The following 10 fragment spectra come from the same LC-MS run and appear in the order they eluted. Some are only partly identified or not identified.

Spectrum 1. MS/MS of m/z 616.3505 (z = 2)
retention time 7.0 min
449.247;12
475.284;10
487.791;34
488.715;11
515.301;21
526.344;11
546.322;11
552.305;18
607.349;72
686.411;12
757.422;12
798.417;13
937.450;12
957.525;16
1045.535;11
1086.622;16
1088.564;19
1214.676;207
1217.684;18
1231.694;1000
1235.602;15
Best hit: QRLKC[Carbamidomethyl]ASLQK
Assignment confidence: high
Theoretical neutral mass: 1230.6867 Da | Observed mass: 1230.686 Da | Order not shown by the fragments: Q1-K4, S7-L8, Q9-K10
Labelled peaks: 475.284: y4; 546.322: y5; 526.344: b4; 957.525: b8; 1231.694: prec

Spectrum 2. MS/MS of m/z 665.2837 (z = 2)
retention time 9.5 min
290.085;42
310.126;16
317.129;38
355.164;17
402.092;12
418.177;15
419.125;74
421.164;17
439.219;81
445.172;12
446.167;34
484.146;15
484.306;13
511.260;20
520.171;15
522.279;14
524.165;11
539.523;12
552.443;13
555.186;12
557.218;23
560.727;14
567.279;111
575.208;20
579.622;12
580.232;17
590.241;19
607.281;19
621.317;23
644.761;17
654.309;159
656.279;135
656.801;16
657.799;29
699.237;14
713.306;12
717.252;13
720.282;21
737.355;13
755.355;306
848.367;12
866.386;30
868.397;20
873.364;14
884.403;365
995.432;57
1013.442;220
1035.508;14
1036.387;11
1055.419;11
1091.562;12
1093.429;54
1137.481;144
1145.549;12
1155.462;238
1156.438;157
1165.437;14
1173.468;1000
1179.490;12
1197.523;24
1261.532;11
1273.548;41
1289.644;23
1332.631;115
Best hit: GVC[Carbamidomethyl]EETSGAYEK
Assignment confidence: very high
Theoretical neutral mass: 1328.5554 Da | Observed mass: 1328.553 Da | Order not shown by the fragments: G1-V2, G8-A9, Y10-K12
Labelled peaks: 439.219: y3; 567.279: y5; 654.309: y6; 755.355: y7; 884.403: y8; 1013.442: y9; 1173.468: y10; 317.129: b3; 446.167: b4; 575.208: b5; 737.355: y7-H2O; 866.386: y8-H2O; 995.432: y9-H2O; 1155.462: y10-H2O; 1156.438: y10-NH3; 1036.387: b10-H2O; 1165.437: b11-H2O; 418.177: a4; 656.279: prec-H2O++; 419.125: int(C[Carbamidomethyl]EE); 520.171: int(C[Carbamidomethyl]EET)

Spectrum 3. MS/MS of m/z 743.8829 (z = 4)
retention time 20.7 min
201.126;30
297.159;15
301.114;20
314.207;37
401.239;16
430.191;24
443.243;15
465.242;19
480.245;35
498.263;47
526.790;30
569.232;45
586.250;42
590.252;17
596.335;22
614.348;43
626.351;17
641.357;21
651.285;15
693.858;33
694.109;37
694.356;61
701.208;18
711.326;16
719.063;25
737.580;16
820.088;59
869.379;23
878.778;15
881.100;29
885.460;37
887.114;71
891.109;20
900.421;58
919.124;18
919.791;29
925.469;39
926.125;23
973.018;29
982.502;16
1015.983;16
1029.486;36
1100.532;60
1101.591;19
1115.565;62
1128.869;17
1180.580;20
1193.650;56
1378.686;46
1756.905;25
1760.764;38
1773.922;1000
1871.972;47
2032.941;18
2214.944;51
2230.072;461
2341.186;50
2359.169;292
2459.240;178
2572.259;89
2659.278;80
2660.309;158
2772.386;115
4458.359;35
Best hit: SLLSNVEGDNAVPMQHNNRPTQPLKGR
Assignment confidence: high
Theoretical neutral mass: 2971.5046 Da | Observed mass: 2971.502 Da | Order not shown by the fragments: S1-L2, G8-N10, P13-R27
Labelled peaks: 1773.922: y15; 1115.565: y20++; 2359.169: y21; 820.088: y22+++; 2572.259: y23; 2659.278: y24; 887.114: y24+++; 2772.386: y25; 693.858: y25++++; 201.126: b2; 314.207: b3; 401.239: b4; 614.348: b6; 1029.486: b10; 1100.532: b11; 1756.905: y15-NH3; 2341.186: y21-H2O; 498.263: b5-NH3; 596.335: b6-H2O; 301.114: int(DNA); 430.191: int(SNVE); 694.109: y25++++ M+1; 694.356: y25++++ M+2

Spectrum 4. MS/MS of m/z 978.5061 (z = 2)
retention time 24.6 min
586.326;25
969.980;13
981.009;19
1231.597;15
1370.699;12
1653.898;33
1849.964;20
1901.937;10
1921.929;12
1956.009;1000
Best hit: SNTPILVDGKDVMPEVNK
Assignment confidence: low
Observed mass: 1954.998 Da
Labelled peaks: 586.326: y5; 1231.597: y11; 1653.898: y15; 1370.699: b13; 969.980: prec-NH3++; 1956.009: prec

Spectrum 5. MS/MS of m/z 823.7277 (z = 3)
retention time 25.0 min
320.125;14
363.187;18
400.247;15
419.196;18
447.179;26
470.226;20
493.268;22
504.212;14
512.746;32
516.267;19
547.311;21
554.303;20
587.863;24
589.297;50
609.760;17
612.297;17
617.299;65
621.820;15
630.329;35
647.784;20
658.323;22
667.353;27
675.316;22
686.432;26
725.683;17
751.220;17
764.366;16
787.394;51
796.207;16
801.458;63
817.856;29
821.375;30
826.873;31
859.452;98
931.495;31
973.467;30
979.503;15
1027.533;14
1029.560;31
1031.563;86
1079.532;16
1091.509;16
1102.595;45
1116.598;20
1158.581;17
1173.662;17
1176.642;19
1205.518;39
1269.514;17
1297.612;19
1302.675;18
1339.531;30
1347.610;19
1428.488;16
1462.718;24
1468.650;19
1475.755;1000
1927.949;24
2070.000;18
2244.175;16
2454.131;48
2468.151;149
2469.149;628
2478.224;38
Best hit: REDSGLYWC[Carbamidomethyl]EAATEDGNVLKR
Assignment confidence: high
Theoretical neutral mass: 2468.1390 Da | Observed mass: 2468.161 Da | Order not shown by the fragments: R1-L6, E10-A11, T13-E14, G16-R21
Labelled peaks: 686.432: y6; 801.458: y7; 1031.563: y9; 1102.595: y10; 1302.675: y12; 1462.718: y13; 658.323: b6; 821.375: b7; 630.329: a6

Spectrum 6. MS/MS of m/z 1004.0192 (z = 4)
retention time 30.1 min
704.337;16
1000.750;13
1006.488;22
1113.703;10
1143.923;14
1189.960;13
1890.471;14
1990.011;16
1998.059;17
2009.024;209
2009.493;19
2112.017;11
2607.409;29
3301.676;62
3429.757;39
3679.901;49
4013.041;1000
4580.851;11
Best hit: SFVHLEPMSHELPC[Carbamidomethyl]GHTQTVQAHYILNGGTLLGLKK
Assignment confidence: low
Observed mass: 4012.048 Da
Labelled peaks: 1113.703: y11; 3429.757: y31; 1143.923: y31+++; 3679.901: y33; 704.337: b12++

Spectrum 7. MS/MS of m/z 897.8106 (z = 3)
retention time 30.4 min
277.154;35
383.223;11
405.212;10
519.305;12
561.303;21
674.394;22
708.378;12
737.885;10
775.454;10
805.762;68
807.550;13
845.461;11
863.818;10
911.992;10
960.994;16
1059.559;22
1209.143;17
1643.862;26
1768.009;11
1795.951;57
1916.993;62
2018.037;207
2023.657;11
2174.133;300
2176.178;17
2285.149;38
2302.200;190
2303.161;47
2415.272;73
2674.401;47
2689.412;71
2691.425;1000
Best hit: YILQGVTSWGLGC[Carbamidomethyl]ARPNKPGVYVR
Assignment confidence: high
Theoretical neutral mass: 2690.4115 Da | Observed mass: 2690.410 Da | Order not shown by the fragments: Y1-I2, G5-V6, S8-W9, G10-R24
Labelled peaks: 1643.862: y15; 1916.993: y17; 2018.037: y18; 2174.133: y20; 2302.200: y21; 2415.272: y22; 805.762: y22+++; 277.154: b2; 674.394: b6; 2285.149: y21-NH3; 2691.425: prec

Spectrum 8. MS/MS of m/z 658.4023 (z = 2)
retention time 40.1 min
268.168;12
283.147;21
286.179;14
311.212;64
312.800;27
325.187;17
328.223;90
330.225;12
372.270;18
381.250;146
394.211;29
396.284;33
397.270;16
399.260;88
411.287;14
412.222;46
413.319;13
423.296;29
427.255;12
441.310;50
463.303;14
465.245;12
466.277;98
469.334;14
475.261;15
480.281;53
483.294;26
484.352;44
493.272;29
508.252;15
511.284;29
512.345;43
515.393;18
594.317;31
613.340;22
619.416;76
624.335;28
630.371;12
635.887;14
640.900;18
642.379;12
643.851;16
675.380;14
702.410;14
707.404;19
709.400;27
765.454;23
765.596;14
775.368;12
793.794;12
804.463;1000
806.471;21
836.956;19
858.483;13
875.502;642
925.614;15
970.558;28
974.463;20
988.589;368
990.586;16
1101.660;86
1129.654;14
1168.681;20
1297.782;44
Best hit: LTLLAPLNSVFK
Assignment confidence: very high
Theoretical neutral mass: 1314.7911 Da | Observed mass: 1314.790 Da | Order not shown by the fragments: L1-T2, S9-K12
Labelled peaks: 480.281: y4; 594.317: y5; 707.404: y6; 804.463: y7; 875.502: y8; 988.589: y9; 1101.660: y10; 328.223: b3; 441.310: b4; 512.345: b5; 858.483: y8-NH3; 970.558: y9-H2O; 423.296: b4-H2O; 484.352: a5; 325.187: int(PLN); 399.260: int(TLLA); 412.222: int(PLNS); 511.284: int(PLNSV)

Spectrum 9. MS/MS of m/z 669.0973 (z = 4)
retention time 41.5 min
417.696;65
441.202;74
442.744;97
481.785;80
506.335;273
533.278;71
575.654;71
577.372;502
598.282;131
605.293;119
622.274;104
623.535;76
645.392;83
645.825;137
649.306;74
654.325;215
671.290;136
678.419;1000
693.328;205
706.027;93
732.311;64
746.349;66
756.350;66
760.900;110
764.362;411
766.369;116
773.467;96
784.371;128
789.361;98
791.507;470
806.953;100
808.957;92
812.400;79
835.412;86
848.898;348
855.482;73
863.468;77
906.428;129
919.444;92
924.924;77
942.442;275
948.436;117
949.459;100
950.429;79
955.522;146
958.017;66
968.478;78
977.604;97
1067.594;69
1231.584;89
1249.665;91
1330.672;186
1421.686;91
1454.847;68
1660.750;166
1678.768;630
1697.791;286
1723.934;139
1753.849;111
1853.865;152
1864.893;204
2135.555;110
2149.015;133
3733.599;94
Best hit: KADGSYAAWLSRDSSTWLTAFVLK
Assignment confidence: high
Theoretical neutral mass: 2672.3599 Da | Observed mass: 2672.360 Da | Order not shown by the fragments: K1-Y6, L10-D13, S14-T16, F21-K24
Labelled peaks: 506.335: y4; 577.372: y5; 678.419: y6; 791.507: y7; 1723.934: y15; 955.522: y16++; 622.274: b6; 693.328: b7; 764.362: b8; 950.429: b9; 1421.686: b13; 848.898: b16++; 441.202: b5-H2O; 746.349: b8-H2O; 789.361: b15-H2O++; 1678.768: b16-H2O; 1864.893: b17-H2O

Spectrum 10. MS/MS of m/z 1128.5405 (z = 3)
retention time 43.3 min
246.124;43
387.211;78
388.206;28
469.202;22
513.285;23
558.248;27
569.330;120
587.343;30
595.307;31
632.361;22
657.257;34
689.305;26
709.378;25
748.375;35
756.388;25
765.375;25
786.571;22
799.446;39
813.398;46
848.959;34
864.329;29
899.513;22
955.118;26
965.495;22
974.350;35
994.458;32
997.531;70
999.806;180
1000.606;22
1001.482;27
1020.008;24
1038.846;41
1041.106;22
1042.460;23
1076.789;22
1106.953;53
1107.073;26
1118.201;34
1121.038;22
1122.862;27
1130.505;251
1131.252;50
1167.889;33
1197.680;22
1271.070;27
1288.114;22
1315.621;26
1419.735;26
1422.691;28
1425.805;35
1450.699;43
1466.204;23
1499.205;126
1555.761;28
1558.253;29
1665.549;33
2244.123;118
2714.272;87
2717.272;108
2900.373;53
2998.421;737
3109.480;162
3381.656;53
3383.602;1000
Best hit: C[Carbamidomethyl]LLPGQSGPLC[Carbamidomethyl]DALATYAAAC[Carbamidomethyl]QAAGATVHPWR
Assignment confidence: low
Observed mass: 3382.600 Da
Labelled peaks: 595.307: y4; 748.375: y14++; 2900.373: y28; 1450.699: y28++; 1499.205: y29++; 1555.761: y30++; 387.211: b3; 756.388: b7; 813.398: b8; 246.124: a2; 1122.862: prec-NH3+++

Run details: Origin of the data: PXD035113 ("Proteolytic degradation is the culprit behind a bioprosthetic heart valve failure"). The material is from Homo sapiens. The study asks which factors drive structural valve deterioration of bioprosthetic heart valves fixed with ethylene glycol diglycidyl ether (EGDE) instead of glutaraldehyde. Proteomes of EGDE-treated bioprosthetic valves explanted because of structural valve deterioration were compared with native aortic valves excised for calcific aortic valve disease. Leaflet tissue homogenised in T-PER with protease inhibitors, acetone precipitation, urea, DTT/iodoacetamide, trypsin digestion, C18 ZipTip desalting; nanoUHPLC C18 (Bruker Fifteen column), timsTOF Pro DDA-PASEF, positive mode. Digestion enzyme: trypsin.